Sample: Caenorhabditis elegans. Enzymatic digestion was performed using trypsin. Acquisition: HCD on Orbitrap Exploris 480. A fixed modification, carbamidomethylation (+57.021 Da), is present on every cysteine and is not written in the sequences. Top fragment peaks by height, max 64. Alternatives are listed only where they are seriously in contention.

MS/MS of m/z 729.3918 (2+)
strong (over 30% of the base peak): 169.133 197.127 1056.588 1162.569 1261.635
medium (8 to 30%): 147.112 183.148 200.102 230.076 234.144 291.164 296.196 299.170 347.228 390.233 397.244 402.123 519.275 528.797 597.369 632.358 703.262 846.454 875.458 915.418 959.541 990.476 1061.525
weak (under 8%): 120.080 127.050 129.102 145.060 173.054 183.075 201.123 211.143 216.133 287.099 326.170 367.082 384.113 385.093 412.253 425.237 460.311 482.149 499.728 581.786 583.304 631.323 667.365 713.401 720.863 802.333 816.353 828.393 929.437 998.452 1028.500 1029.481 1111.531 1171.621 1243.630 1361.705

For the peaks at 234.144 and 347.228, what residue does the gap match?
Spacing 113.084 -> leucine or isoleucine (L/I), residue mass 113.084.

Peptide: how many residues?
13 amino acid residues.

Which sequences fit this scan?
PVVTADYDHIISK
Conf.: probable, 90%

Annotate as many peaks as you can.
{"129.102": "y1-H2O+", "147.112": "y1+", "169.133": "a2+", "197.127": "b2+", "201.123": "int(VT)", "216.133": "y2-H2O+", "234.144": "y2+", "296.196": "b3+", "347.228": "y3+", "397.244": "b4+", "460.311": "y4+", "499.728": "b9++", "581.786": "y10++", "583.304": "b6+", "597.369": "y5+", "631.323": "y11++", "720.863": "prec-NH3++", "875.458": "y7+", "990.476": "y8+", "998.452": "b9+", "1061.525": "y9+", "1111.531": "b10+", "1162.569": "y10+", "1243.630": "y11-H2O+", "1261.635": "y11+"}